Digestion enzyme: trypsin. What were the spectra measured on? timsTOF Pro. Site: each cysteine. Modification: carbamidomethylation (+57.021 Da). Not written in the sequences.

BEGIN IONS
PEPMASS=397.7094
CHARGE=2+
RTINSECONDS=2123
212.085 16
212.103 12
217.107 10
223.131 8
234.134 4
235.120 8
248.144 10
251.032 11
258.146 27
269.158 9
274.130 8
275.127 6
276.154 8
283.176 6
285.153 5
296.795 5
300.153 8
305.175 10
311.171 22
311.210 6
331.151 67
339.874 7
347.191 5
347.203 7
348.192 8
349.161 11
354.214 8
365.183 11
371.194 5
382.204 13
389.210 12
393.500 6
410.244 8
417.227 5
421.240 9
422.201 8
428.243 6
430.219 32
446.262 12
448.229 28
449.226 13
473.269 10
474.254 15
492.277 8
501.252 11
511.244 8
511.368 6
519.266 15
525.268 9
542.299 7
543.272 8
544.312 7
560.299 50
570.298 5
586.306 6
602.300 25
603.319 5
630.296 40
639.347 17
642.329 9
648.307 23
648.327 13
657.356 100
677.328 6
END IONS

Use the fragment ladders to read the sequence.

For the precursor at m/z 397.7094 in charge state 2+, the neutral mass is 793.404 Da.

y ions, from the C-terminus, starting at water plus a proton (19.018):
y2 276.154: +257.136 = a gap that could be A + W, or E + K, or R + T
y3 347.191: +71.037 = A
y4 446.262: +99.071 = V
y5 560.299: +114.037 = N
y6 657.356: +97.057 = P
Gap from the last y ion to MH+: 137.06 = H

Stepping through the b ions from the N-terminus, beginning from a proton (1.007):
b2 235.120: +234.113 = a gap that could be A + Y, or F + S, or H + P
b3 349.161: +114.041 = N
b4 448.229: +99.068 = V
b5 519.266: +71.037 = A
b6 648.307: +129.041 = E
Between the last b ion and the whole peptide (MH+ - H2O): 128.09 = K

It matches HPNVAEK, which is 793.408 Da by calculation.

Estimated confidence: almost certain, 99%
Ion assignments:
212.103 internal PN
217.107 b2-H2O
235.120 b2
258.146 y2-H2O
276.154 y2
285.153 internal NVA
300.153 internal VAE
311.171 internal PNV
331.151 b3-H2O
347.191 y3
349.161 b3
382.204 internal PNVA
428.243 y4-H2O
430.219 b4-H2O
446.262 y4
448.229 b4
501.252 b5-H2O
519.266 b5
542.299 y5-H2O
543.272 y5-NH3
560.299 y5
630.296 b6-H2O
639.347 y6-H2O
648.307 b6
657.356 y6